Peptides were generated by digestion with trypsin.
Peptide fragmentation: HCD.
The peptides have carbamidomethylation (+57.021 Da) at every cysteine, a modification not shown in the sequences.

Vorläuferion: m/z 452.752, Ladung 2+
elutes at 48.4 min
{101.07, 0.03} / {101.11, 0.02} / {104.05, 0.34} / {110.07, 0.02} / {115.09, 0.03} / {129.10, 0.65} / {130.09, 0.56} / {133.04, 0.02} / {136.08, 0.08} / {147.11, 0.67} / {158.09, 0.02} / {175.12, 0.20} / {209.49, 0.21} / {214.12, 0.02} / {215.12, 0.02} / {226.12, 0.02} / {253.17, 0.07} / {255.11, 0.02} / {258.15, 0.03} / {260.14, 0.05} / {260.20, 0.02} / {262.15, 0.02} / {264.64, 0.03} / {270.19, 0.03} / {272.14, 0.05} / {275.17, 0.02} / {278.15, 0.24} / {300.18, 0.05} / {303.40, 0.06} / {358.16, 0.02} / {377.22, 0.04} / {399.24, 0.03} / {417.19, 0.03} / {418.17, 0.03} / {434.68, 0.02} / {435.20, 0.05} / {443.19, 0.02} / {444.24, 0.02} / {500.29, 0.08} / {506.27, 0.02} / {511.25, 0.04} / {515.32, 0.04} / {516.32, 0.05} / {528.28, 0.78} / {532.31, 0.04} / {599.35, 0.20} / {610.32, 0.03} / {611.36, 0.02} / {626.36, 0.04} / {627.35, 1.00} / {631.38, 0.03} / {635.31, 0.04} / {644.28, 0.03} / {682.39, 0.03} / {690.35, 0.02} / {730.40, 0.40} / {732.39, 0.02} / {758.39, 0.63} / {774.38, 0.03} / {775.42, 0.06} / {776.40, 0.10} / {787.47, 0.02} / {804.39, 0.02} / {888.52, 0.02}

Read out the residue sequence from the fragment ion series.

Charge 2+ and m/z 452.752 put the neutral mass of the precursor at 903.489 Da.

y series, read from the C-terminus, starting from water plus a proton (19.018):
y1 147.11: +128.09 = K
y2 278.15: +131.04 = M
y3 377.22: +99.07 = V
y4 506.27: +129.05 = E
y5 635.31: +129.04 = E
From the final y ion to the full peptide (MH+): 269.19 = a gap that could be L/I + R

Start at 1.007 (a proton) and follow the b series from the N-terminus:
b2 270.19: +269.18 = a gap that could be L/I + R
b3 399.24: +129.05 = E
b4 528.28: +129.04 = E
b5 627.35: +99.07 = V
b6 758.39: +131.04 = M
Remainder from the last b ion to MH+ minus water: 128.10 = K

Partial sequence: [269.18]EEVMK.

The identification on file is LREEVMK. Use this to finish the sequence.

269.18: LR, 269.185 by calculation
Total: 903.485 Da calculated, 903.489 Da from the precursor.

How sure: 99%
Peak identities:
101.11  Imm-K
104.05  Imm-M
129.10  y1-H2O
130.09  y1-NH3
147.11  y1
253.17  b2-NH3
260.14  y2-H2O
264.64  b4++
270.19  b2
278.15  y2
358.16  internal EEV
377.22  y3
399.24  b3
444.24  precursor-NH3++
500.29  a4
506.27  y4
511.25  b4-NH3
528.28  b4
599.35  a5
610.32  b5-NH3
627.35  b5
635.31  y5
730.40  a6
758.39  b6
774.38  y6-NH3